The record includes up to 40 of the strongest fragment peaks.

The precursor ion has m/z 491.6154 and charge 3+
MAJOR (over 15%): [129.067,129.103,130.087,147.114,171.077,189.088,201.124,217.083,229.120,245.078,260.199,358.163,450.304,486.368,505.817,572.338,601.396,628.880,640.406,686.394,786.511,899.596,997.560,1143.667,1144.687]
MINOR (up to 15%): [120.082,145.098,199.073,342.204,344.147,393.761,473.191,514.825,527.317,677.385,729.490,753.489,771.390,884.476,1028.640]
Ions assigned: 147.114 y_1, 260.199 y_2, 486.368 y_4, 601.396 y_5, 729.490 y_6, 786.511 y_7, 393.761 y_7++, 899.596 y_8, 450.304 y_8++, 1028.640 y_9, 514.825 y_9++, 1143.667 y_10, 572.338 y_10++, 628.880 y_11++, 686.394 y_12++, 217.083 b_2, 129.103 y_1-H2O, 130.087 y_1-NH3, 505.817 y_9-H2O++, 677.385 y_12-H2O++, 199.073 b_2-H2O, 189.088 a_2, 201.124 internal DI-CO, 229.120 internal DI, 245.078 internal DE, 342.204 internal DLL, 344.147 internal DID, 358.163 internal IDE, 473.191 internal DIDE
Putative peptide: TDIDELGKDLLLK (0.99)
Modified residues: none; Formula: C65H113N15O23; Theoretical neutral mass: 1471.8134 Da; Precursor error: +7.5 ppm; Backbone bonds with an ion: 11 of 12; Source protein: Cyclin-dependent kinase 6 (CDK6, Q00534); Organism: Homo sapiens; Observed mass: 1471.824 Da

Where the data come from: Organism(s): Homo sapiens. Method used for fragmentation: HCD.